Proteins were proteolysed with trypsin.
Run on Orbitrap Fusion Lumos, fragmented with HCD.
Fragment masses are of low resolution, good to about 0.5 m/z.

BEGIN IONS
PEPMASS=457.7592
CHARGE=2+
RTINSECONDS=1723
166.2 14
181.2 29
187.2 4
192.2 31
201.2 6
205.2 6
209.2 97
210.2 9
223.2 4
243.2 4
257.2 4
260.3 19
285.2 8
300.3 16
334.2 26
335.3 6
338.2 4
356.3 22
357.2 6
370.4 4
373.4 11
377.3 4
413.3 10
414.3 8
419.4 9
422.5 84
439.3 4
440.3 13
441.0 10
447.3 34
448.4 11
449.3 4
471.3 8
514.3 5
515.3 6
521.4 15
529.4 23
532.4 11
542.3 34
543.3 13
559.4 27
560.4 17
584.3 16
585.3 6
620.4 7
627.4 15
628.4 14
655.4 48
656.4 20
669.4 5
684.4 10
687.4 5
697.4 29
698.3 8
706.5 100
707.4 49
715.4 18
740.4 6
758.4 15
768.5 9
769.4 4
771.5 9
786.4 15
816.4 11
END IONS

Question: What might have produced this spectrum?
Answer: AHFGELIK
ID confidence: secure

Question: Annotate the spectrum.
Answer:
260.3	y2
373.4	y3
559.4	y5
706.5	y6
422.5	y7(2+)
209.2	b2
356.3	b3
413.3	b4
542.3	b5
655.4	b6
768.5	b7
243.2	y2-NH3
338.2	b3-H2O
181.2	a2
514.3	a5
627.4	a6
357.2	b3 13C
543.3	b5 13C
656.4	b6 13C
707.4	y6 13C
769.4	b7 13C

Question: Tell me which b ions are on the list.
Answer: b2, b3, b4, b5, b6 and b7.

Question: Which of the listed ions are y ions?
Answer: y2, y3, y5, y6 and y7.